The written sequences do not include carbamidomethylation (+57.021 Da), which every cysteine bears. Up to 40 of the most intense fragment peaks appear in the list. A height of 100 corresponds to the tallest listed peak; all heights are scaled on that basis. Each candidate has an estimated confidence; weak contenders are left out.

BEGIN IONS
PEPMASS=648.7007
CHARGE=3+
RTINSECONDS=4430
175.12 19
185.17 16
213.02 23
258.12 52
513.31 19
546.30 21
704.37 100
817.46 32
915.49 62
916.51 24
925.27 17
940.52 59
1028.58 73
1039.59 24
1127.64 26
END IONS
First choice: ERQISTTVLVIGTGGSGLR (0.90)
Mods: none; Chemical formula: C82H146N26O28; Monoisotopic mass: 1943.0800 Da; Error: +0.1 ppm; Matched intensity: 63%; Cleavages seen: 6 of 18; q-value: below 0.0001
Annotation: 175.12 [y1]; 546.30 [y6]; 704.37 [y8]; 817.46 [y9]; 915.49 [b8]; 916.51 [y10]; 1028.58 [b9]; 1127.64 [b10]

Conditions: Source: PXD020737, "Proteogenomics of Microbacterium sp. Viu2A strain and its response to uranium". The specimen is from Microbacterium sp. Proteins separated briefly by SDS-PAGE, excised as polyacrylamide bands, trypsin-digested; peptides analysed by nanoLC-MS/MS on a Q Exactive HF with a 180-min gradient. Experimental condition: strain: Viu2A. Proteolysis was carried out with trypsin. The instrument was Q Exactive HF.